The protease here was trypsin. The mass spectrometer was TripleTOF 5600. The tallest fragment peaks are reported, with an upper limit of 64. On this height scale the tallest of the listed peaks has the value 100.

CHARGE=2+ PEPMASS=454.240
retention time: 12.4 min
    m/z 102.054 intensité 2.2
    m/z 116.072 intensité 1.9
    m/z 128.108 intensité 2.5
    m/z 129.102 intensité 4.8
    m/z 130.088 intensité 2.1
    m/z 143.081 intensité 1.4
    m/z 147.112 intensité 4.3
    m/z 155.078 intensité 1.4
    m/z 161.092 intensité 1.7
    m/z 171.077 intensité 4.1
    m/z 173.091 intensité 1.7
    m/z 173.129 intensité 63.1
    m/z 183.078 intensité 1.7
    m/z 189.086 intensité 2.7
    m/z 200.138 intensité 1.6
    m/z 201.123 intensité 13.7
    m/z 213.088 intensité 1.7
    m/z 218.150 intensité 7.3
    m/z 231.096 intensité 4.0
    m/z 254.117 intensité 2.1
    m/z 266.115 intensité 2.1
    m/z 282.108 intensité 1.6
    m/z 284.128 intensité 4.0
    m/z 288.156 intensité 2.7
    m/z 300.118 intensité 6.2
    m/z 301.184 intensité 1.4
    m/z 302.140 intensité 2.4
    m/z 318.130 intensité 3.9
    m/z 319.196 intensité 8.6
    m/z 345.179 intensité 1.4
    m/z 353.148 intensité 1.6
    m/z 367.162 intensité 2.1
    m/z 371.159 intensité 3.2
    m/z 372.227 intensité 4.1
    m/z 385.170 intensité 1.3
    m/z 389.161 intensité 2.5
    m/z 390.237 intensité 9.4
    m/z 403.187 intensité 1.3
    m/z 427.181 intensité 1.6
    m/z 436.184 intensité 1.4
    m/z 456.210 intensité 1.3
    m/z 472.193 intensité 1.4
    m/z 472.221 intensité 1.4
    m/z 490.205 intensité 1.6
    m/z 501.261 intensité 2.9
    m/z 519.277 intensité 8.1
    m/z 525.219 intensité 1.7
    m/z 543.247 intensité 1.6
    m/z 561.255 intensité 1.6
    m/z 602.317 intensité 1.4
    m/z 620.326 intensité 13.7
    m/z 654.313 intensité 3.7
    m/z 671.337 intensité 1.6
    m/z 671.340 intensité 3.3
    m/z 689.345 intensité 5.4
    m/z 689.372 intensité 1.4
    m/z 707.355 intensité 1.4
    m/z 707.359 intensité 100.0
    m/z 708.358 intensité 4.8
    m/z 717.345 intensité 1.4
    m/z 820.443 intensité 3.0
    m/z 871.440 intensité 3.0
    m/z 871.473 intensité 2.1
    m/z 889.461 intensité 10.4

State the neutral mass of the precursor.
The neutral mass is 906.465 Da, from (m/z − 1.00728) × 2.

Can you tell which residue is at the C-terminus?
Residue: lysine (K).

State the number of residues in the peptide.
It contains 9 residues.

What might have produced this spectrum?
SLSTEATAK
Chance of being right: 99%

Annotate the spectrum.
102.054 → imm. E
129.102 → y1-18
130.088 → y1-17
147.112 → y1
161.092 → int ST-28
171.077 → int ST-18
173.091 → int AT
173.129 → a2
189.086 → int ST
200.138 → y2-18
201.123 → b2
213.088 → int TE-18
218.150 → y2
231.096 → int TE
288.156 → b3
300.118 → int STE-18
301.184 → y3-18
318.130 → int STE
319.196 → y3
345.179 → y7-18^2
372.227 → y4-18
390.237 → y4
501.261 → y5-18
519.277 → y5
602.317 → y6-18
620.326 → y6
689.345 → y7-18
707.355 → y7
820.443 → y8

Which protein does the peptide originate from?
Small ribosomal subunit protein uS15 (rpsO, Q8X9M2, Escherichia coli), residues 2 to 10.

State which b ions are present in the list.
b2 and b3.